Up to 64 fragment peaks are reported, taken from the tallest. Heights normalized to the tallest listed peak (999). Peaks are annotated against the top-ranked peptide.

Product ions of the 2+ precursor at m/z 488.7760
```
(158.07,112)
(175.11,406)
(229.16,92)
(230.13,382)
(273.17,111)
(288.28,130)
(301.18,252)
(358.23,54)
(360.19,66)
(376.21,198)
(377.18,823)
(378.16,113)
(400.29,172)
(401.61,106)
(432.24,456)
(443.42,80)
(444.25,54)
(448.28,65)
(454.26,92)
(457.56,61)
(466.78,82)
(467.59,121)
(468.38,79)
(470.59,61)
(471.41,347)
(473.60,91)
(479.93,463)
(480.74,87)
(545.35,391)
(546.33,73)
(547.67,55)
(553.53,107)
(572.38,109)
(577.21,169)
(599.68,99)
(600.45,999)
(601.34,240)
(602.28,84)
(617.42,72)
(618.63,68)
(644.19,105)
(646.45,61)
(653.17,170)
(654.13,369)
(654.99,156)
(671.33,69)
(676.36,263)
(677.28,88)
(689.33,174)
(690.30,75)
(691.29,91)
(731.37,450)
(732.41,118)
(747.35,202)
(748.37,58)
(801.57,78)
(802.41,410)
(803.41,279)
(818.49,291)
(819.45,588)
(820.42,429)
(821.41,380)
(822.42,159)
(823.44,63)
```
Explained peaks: y1 = 175.11 | y3 = 377.18 | y5 = 577.21 | y6 = 676.36 | b1 = 301.18 | b2 = 400.29 | b3 = 471.41 | b4 = 600.45 | b5 = 731.37 | b6 = 802.41 | y1-NH3 = 158.07 | y2-NH3 = 229.16 | y3-NH3 = 360.19 | a1 = 273.17 | a4 = 572.38 | parent-H2O 2+ = 479.93 | y3 13C = 378.16 | b4 13C = 601.34 | y6 13C = 677.28 | b5 13C = 732.41
Candidates:
* (+229.16)-AVAEMAR [0.99]
Modifications: a TMT 6/10/11-plex tag on the N-terminus | Calculated mass: 975.5374 Da | Error: +0.0 ppm | Share of listed intensity explained: 46% | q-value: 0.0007 | From protein: Golgin subfamily A member 2 (GOLGA2, Q08379) | Position in protein: 659-665 | Order not shown by the fragments: none

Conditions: The sample originates from Homo sapiens. The digestion used trypsin. The measurements used Orbitrap Fusion as the mass spectrometer and CID for fragmentation. Low-resolution MS/MS; allow 0.5 m/z on fragment masses.